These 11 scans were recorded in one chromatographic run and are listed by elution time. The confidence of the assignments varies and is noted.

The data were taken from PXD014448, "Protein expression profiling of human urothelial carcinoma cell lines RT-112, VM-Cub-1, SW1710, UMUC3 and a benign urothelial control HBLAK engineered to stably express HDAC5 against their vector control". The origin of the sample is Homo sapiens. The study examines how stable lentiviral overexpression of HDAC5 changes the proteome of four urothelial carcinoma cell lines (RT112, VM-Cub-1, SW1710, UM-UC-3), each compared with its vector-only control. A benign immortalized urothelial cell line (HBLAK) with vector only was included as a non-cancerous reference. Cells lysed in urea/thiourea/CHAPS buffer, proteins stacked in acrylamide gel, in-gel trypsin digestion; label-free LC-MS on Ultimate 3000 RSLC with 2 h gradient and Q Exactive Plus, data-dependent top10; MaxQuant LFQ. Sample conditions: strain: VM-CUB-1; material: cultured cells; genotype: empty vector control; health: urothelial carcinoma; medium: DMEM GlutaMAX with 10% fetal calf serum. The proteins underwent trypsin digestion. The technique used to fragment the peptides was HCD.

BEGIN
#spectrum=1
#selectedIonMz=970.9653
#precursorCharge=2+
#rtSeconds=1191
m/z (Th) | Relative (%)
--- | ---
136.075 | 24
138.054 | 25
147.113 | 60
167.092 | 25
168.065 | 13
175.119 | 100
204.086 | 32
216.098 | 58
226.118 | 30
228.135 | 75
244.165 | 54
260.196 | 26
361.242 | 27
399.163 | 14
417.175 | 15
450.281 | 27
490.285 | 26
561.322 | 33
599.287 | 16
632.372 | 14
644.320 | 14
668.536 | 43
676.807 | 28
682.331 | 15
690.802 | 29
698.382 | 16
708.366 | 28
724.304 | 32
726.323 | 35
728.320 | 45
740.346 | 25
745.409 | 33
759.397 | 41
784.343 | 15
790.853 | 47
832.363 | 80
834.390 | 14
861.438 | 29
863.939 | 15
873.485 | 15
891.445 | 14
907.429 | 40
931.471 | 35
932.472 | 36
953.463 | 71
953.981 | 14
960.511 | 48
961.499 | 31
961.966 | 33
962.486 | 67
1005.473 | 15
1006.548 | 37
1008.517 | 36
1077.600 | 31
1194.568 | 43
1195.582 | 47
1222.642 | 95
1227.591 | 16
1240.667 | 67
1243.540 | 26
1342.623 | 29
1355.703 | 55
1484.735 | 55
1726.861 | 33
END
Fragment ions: y1 +K = 147.113, y2 +I = 260.196, y3 +T = 361.242, y4 +E = 490.285, y5 +A = 561.322, y6 +H = 698.382, y7 +Y = 861.438, y11 = 1342.623, y12 2+ +H = 740.346, b2 +LN = 228.135, b5 +FSH = 599.287, b10 = 1243.540, b11 2+ +H = 690.802, b12 2+ +A = 726.323, b13 2+ +E = 790.853, b14-H2O 2+ = 832.363, parent-H2O 2+ = 961.966, Imm-Y = 136.075
Match: LNFSHGTH(+57.02)EYHAETIK, probability 0.65

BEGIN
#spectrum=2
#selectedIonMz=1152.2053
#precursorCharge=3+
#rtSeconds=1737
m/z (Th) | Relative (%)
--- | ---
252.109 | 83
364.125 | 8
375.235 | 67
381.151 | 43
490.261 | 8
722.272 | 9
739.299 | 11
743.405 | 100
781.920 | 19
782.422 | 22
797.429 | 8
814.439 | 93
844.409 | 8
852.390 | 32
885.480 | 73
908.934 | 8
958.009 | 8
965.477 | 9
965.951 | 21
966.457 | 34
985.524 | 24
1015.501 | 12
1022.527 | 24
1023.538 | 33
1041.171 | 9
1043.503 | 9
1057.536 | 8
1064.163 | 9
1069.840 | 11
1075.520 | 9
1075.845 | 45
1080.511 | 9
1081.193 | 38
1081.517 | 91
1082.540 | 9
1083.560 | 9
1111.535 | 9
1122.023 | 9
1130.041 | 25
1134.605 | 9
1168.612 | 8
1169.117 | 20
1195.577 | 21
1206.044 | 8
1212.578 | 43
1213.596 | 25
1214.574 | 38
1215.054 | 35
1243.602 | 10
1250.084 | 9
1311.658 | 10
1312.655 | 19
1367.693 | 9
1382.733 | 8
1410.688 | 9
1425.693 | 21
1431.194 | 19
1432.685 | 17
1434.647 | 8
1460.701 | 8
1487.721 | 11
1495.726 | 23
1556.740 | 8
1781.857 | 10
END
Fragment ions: y3 +LSR = 375.235, y4 +D = 490.261, y7 +PGV = 743.405, y8 +A = 814.439, y9 +A = 885.480, y16 2+ = 844.409, y21 2+ = 1043.503, y24 2+ +ALR = 1213.596, y8-NH3 = 797.429
Match: KN(+0.98)HEEEM(+15.99)NALRGQVGGDVNVEMDAAPGVDLSR, probability 0.25 or KNHEEEM(+15.99)N(+0.98)ALRGQVGGDVNVEMDAAPGVDLSR, probability 0.25 or KNHEEEMNALRGQVGGDVNVEM(+15.99)DAAPGVDLSR as its M+1 isotope, probability 0.10 or KNHEEEM(+15.99)NALRGQVGGDVNVEMDAAPGVDLSR as its M+1 isotope, probability 0.10

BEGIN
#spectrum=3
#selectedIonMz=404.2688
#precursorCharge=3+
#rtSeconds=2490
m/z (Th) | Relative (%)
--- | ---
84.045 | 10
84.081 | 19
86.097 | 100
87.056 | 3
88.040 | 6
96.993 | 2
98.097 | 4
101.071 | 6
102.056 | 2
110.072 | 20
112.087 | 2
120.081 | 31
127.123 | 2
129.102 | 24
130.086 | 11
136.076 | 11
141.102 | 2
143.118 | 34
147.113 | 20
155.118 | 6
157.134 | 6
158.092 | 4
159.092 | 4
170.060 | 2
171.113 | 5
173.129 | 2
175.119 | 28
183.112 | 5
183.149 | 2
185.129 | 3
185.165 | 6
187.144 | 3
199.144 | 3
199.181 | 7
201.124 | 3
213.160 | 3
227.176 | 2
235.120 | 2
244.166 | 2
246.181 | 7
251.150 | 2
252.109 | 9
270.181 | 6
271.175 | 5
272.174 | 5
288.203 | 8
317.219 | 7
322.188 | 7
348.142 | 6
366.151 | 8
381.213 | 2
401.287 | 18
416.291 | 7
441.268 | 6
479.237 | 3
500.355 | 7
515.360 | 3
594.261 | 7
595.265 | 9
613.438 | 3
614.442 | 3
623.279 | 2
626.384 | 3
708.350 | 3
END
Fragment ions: y1 +K = 147.113, y2 +V = 246.181, y3 +A = 317.219, y4 +V = 416.291, y5 +V = 515.360, b1 +(+57.02)-L = 171.113, y1-H2O = 129.102, y1-NH3 = 130.086, y6-NH3 = 626.384, b2-H2O 2+ = 141.102, a1 = 143.118, internal-VGL = 270.181, Imm-Q-NH3 = 84.045, Imm-K-NH3 = 84.081, Imm-L/I = 86.097, Imm-Q = 101.071
Match: (+57.02)-LKVGLQVVAVK, probability 0.70

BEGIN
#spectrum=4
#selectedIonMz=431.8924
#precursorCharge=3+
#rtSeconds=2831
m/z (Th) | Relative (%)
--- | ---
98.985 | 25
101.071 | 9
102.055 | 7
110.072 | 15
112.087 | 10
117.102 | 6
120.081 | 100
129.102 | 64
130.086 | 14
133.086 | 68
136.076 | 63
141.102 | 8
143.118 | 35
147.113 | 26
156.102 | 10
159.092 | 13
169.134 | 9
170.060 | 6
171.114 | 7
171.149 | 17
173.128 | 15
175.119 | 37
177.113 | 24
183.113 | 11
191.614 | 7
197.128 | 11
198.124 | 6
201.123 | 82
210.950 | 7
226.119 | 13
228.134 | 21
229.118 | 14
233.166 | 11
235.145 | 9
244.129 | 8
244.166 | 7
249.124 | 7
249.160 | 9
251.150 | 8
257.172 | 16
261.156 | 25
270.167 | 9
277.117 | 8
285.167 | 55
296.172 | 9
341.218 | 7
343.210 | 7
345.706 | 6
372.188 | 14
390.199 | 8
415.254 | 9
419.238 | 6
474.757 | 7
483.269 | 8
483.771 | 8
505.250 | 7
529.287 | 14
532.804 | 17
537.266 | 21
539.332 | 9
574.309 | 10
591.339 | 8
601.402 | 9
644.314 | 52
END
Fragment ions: y1 +K = 147.113, y2 +N = 261.156, y3 +E = 390.199, y4 +F = 537.266, y8 2+ = 505.250, b2 +(+57.02)-RA = 285.167, b3 2+ +P = 191.614, b4 +F = 529.287, b5 +D = 644.314, y1-H2O = 129.102, y1-NH3 = 130.086, y2-NH3 = 244.129, y3-H2O = 372.188, a2 = 257.172, Imm-E = 102.055, Imm-R-NH3 = 112.087, Imm-F = 120.081
Match: (+57.02)-RAPFDLFENK, probability 0.70

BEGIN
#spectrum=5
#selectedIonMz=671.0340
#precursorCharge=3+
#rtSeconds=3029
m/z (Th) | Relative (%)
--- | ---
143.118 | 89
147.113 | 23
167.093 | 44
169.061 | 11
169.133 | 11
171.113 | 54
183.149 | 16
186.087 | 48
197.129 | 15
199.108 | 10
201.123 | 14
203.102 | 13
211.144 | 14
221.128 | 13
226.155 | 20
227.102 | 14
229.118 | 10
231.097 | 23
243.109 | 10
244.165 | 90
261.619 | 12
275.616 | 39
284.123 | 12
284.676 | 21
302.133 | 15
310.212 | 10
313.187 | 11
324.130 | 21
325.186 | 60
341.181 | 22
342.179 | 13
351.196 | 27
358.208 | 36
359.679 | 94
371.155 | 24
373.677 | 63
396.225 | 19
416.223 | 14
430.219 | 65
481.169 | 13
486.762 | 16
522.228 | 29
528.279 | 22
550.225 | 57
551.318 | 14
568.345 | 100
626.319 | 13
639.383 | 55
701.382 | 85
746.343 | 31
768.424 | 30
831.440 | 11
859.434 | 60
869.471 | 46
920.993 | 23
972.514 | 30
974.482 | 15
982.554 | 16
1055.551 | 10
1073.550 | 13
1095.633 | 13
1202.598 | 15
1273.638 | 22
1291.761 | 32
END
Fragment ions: y1 +K = 147.113, y2 +P = 244.165, y3 +N = 358.208, y5 +PL = 568.345, y5 2+ = 284.676, y6 +A = 639.383, y7 +E = 768.424, y8 +T = 869.471, y9 +L = 982.554, y10 +L = 1095.633, y12 +PV = 1291.761, y16 2+ = 920.993, b2 +VA = 171.113, y2-H2O = 226.155, y3-NH3 = 341.181, y5-NH3 = 551.318, a2 = 143.118, internal-TEA-H2O = 284.123, internal-TEA = 302.133, internal-PVL = 310.212, internal-PLN = 325.186, internal-APLN = 396.225, internal-PEEH(+57.02) = 550.225, internal-PEEH(+57.02)PV = 746.343
Match: VAPEEH(+57.02)PVLLTEAPLNPK, probability 0.35

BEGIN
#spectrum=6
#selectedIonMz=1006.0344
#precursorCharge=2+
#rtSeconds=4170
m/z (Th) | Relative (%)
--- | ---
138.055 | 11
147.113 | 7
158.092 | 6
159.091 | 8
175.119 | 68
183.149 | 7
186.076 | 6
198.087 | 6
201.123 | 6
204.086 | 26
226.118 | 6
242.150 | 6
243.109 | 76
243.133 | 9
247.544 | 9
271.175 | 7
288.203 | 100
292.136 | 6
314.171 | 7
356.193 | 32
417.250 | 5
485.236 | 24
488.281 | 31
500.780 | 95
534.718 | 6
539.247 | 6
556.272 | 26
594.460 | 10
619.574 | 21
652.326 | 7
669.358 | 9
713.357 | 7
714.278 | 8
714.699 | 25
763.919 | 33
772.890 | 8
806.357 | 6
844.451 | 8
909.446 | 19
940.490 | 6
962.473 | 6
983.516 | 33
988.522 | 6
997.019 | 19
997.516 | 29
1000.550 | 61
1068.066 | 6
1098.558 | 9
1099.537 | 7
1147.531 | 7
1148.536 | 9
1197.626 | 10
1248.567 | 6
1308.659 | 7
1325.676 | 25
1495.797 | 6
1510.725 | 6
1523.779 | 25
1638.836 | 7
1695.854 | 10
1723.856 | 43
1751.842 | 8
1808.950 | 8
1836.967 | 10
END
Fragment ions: y1 +R = 175.119, y2 +L = 288.203, y3 +E = 417.250, y4 +A = 488.281, y9 = 1000.550, y9 2+ = 500.780, y14 2+ = 763.919, b2 +(+57.02)-GQ = 243.109, b3 +L = 356.193, b4 +E = 485.236, b5 +A = 556.272, b6 +L = 669.358, b14 = 1523.779, b16 +AE = 1723.856, y1-NH3 = 158.092, y2-NH3 = 271.175, y10-NH3 = 1098.558, y11-NH3 = 1197.626, y12-NH3 = 1325.676, y15-NH3 = 1638.836, y17-NH3 2+ = 940.490, b5-NH3 = 539.247, b6-NH3 = 652.326, a14 = 1495.797, parent-H2O 2+ = 997.019, parent-NH3 2+ = 997.516, internal-QL = 242.150, internal-LE = 243.133, internal-LEA = 314.171
Match: (+57.02)-GQLEALQVDGGRLEAELR, probability 0.70

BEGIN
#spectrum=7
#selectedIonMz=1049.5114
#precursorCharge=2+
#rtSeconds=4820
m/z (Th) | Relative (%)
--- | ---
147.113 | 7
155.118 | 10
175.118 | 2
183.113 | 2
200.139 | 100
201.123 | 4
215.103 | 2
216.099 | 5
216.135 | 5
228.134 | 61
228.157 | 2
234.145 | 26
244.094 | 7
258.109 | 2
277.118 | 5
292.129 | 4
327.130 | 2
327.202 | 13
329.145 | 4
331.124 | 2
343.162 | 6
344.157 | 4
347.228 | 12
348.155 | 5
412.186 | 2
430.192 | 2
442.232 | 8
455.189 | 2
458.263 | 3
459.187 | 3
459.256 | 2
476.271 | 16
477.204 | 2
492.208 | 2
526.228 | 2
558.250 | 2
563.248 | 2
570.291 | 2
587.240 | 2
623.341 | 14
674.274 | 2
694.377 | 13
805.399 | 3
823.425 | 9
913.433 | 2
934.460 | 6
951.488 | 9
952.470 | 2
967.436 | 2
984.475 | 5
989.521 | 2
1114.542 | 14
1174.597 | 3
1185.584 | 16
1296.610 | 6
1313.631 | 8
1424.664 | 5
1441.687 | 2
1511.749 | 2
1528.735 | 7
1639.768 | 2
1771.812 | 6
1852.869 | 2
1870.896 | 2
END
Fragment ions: y1 +K = 147.113, y2 +S = 234.145, y3 +I = 347.228, y4 +E = 476.271, y5 +F = 623.341, y6 +A = 694.377, y7 +E = 823.425, y8 +Q = 951.488, y9 +Y = 1114.542, y10 +A = 1185.584, y11 +Q = 1313.631, y12 +Q = 1441.687, y13 +S = 1528.735, y15 +DQ = 1771.812, y16 +V = 1870.896, b2 +(+57.02)-GI = 228.134, b3 +V = 327.202, b4 +D = 442.232, b5 +Q = 570.291, b8 +SQQ = 913.433, b9 +A = 984.475, y2-H2O = 216.135, y4-H2O = 458.263, y7-H2O = 805.399, y8-NH3 = 934.460, y11-NH3 = 1296.610, y12-NH3 = 1424.664, y14-NH3 = 1639.768, y16-H2O = 1852.869, b9-NH3 = 967.436, a2 = 200.139, internal-IS-H2O = 183.113, internal-IS = 201.123, internal-VD = 215.103, internal-QS = 216.099, internal-DQ = 244.094, internal-QE = 258.109, internal-FE = 277.118, internal-YQ = 292.129, internal-QEA = 329.145, internal-DQS = 331.124, internal-VDQ = 343.162, internal-QSQ = 344.157, internal-EAF = 348.155, internal-VDQS = 430.192, internal-DQSQ = 459.187, internal-AYQE = 492.208
Match: (+57.02)-GIVDQSQQAYQEAFEISK, probability 0.70

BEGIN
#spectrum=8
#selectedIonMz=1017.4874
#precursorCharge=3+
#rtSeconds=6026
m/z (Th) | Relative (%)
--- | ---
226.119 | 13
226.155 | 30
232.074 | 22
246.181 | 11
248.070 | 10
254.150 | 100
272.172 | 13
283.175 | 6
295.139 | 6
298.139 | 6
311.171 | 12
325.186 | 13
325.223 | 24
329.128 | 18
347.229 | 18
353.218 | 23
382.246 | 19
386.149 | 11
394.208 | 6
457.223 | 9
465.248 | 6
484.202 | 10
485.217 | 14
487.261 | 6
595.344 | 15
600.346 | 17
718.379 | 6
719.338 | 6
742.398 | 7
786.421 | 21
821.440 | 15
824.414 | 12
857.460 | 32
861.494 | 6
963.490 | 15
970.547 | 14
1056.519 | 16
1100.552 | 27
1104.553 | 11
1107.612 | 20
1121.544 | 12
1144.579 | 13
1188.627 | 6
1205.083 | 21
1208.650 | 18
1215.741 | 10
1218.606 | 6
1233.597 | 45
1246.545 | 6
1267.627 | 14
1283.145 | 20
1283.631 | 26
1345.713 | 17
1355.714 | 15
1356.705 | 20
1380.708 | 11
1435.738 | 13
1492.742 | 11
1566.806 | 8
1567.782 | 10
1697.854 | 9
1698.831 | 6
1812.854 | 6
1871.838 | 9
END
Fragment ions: y2 +VK = 246.181, y3 +T = 347.229, y5 +TF = 595.344, y7 +ND = 824.414, y12 = 1435.738, y12 2+ = 718.379, y14 +FD = 1697.854, y15 +D = 1812.854, y16 2+ +I = 963.490, y18 2+ +AD = 1056.519, y21 2+ +PAE = 1205.083, y22 2+ +G = 1233.597, y23 2+ +V = 1283.145, b2 +C(+57.02)A = 232.074, b3 +P = 329.128, b4 +G = 386.149, b5 +V = 485.217, a5 = 457.223, internal-APG = 226.119, internal-PGV = 254.150, internal-PAE = 298.139, internal-APGV = 325.186, internal-PGVV = 353.218, internal-PAEAD = 484.202
Match: C(+57.02)APGVVGPAEADIDFDIIRNDNDTFTVK as its M+1 isotope, probability 0.40

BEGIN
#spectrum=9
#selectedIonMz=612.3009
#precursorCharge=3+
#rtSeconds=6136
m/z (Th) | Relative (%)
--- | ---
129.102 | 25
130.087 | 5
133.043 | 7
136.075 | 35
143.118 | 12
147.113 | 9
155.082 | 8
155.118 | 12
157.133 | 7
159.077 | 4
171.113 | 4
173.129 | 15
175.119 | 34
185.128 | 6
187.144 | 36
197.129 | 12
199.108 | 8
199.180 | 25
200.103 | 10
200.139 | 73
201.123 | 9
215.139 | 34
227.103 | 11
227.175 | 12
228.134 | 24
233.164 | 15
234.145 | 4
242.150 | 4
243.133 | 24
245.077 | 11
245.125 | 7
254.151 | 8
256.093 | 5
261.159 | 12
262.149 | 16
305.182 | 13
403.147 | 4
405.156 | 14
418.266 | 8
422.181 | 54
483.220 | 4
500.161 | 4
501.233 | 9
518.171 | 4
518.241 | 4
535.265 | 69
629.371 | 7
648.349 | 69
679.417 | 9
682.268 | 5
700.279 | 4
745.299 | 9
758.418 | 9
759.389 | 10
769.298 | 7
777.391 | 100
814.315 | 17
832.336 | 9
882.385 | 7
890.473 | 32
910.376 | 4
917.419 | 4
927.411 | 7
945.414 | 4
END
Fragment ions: y1 +R = 175.119, y2 +S = 262.149, y3 +C(+57.02) = 422.181, y4 +I = 535.265, y5 +I = 648.349, y6 +E = 777.391, y7 +I = 890.473, b2 +(+57.02)-GL = 228.134, b5 +GTD = 501.233, b7 +ED = 745.299, b8 +S = 832.336, b9 +L = 945.414, y2-NH3 = 245.125, y3-NH3 = 405.156, y4-NH3 = 518.241, b5-H2O = 483.220, b8-H2O = 814.315, b9-H2O = 927.411, a2 = 200.139, a9 = 917.419, internal-LG-CO = 143.118, internal-GT = 159.077, internal-LG = 171.113, internal-SL-CO = 173.129, internal-LI-CO = 199.180, internal-SL = 201.123, internal-IE-CO = 215.139, internal-LI = 227.175, internal-IE = 243.133, internal-DE = 245.077, internal-GTDE = 403.147, Imm-C(cam) = 133.043
Match: (+57.02)-GLGTDEDSLIEIIC(+57.02)SR, probability 0.50

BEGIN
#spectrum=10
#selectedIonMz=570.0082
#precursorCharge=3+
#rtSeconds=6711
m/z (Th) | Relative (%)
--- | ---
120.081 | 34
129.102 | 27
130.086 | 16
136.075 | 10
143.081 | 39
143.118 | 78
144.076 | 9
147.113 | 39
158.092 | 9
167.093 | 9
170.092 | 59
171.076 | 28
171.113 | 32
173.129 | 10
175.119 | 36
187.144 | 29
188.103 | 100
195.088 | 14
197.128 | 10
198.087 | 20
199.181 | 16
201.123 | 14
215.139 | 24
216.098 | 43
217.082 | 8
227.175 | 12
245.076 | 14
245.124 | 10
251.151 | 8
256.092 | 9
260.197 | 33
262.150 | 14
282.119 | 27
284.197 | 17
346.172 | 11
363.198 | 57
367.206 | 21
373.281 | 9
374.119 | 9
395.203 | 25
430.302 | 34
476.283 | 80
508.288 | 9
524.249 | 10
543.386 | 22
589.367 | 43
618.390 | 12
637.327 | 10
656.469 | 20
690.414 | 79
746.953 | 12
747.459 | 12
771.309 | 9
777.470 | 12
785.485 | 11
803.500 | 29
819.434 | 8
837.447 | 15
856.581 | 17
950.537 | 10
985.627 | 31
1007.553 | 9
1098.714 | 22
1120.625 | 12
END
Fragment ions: y1 +K = 147.113, y2 +L = 260.197, y3 +L = 373.281, y3 2+ = 187.144, y4 +G = 430.302, y5 +L = 543.386, y6 +I = 656.469, y8 +TV = 856.581, y9 +E = 985.627, y10 +L = 1098.714, y11 2+ +H = 618.390, y13 2+ +SG = 690.414, y14 2+ +L = 746.953, b2 +(+57.02)-SA = 216.098, y1-H2O = 129.102, y1-NH3 = 130.086, b2-H2O = 198.087, a2 = 188.103, internal-SGH = 282.119, internal-ILG = 284.197, internal-LSGH = 395.203, y14 2+ M+1 = 747.459
Match: (+57.02)-SALSGHLETVILGLLK, probability 0.75

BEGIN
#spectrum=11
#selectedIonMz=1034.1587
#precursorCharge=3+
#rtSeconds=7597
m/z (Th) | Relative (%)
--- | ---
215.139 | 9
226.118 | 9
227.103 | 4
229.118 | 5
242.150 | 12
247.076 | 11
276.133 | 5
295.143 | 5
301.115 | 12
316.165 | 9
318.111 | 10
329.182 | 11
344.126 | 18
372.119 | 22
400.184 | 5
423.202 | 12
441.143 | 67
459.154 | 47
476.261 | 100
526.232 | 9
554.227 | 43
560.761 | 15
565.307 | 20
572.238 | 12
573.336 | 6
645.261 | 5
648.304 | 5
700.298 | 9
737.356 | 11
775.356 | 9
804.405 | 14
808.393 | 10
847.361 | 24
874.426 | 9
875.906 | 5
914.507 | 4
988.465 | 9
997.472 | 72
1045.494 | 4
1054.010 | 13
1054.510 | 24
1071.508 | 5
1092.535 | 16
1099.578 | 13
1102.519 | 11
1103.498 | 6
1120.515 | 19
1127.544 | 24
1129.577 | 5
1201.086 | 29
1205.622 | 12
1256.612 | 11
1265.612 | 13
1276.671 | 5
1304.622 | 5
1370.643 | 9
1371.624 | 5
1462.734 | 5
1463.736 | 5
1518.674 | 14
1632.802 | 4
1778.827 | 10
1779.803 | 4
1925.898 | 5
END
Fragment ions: y4 = 476.261, y6 +GD = 648.304, y7 +R = 804.405, y11 = 1120.515, y11 2+ = 560.761, y15 2+ = 775.356, y19 2+ = 997.472, y20 2+ +L = 1054.010, y21 2+ +F = 1127.544, y22 2+ +F = 1201.086, b3 +C(+39.99)DI = 372.119, b4 +S = 459.154, b5 +L = 572.238, b6 +Q = 700.298, b7 +F = 847.361, y10-H2O = 1045.494, y11-H2O = 1102.519, y11-NH3 = 1103.498, y19-H2O 2+ = 988.465, y23-NH3 2+ = 1256.612, b4-H2O = 441.143, b5-H2O = 554.227, a3 = 344.126, internal-DI = 229.118, internal-LQ = 242.150, internal-QF = 276.133, internal-FF = 295.143, internal-SLQ = 329.182, internal-QFF = 423.202, y20 2+ M+1 = 1054.510
Match: C(+39.99)DISLQFFLPFSLGKEDGSGDRGDGPFR, probability 0.40